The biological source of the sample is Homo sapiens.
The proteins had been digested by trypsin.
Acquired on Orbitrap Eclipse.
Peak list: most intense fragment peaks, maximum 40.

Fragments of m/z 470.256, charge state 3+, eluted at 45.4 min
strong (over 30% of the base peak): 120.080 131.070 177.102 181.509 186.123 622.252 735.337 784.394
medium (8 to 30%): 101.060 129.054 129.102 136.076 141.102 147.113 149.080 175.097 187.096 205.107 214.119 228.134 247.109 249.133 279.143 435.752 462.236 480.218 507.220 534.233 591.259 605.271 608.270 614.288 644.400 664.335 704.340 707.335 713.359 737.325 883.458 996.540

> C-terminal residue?
Lysine (K)

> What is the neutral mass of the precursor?
By the relation M = (m/z − 1.00728) × 3, M is 1407.746 Da.

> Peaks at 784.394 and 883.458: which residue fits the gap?
The spacing of 99.064 matches valine (V), whose residue mass is 99.068.

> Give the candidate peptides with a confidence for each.
NVQALVAVGDHASK
ID confidence: 99%

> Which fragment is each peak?
129.102: y1-H2O+, 147.113: y1+, 186.123: a2+, 214.119: b2+, 228.134: int AVG, 614.288: y6+, 713.359: y7+, 784.394: y8+, 883.458: y9+, 996.540: y10+